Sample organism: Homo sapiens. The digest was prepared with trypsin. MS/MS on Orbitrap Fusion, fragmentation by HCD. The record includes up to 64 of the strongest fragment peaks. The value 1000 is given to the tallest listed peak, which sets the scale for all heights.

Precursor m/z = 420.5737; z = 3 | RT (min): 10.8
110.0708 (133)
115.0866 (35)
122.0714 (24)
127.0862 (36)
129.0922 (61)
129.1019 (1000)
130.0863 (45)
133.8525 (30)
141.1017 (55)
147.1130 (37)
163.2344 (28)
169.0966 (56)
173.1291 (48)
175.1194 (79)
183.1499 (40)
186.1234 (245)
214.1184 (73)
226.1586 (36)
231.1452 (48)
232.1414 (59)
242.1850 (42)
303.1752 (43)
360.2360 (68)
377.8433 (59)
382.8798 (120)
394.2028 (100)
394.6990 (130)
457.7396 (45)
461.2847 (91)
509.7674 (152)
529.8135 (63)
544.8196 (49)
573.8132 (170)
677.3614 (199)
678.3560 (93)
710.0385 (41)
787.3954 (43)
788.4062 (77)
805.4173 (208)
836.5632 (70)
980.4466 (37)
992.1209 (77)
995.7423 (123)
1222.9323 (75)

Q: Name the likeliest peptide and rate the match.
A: LKNVQSETKGR
Certainty: secure, 99%

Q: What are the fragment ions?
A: y1 at 175.1194 | y2 at 232.1414 | y3 at 360.2360 | y4 at 461.2847 | y4++ at 231.1452 | y6 at 677.3614 | y7 at 805.4173 | y9++ at 509.7674 | y10++ at 573.8132 | y10+++ at 382.8798 | b2 at 242.1850 | y7-H2O++ at 394.2028 | y7-NH3++ at 394.6990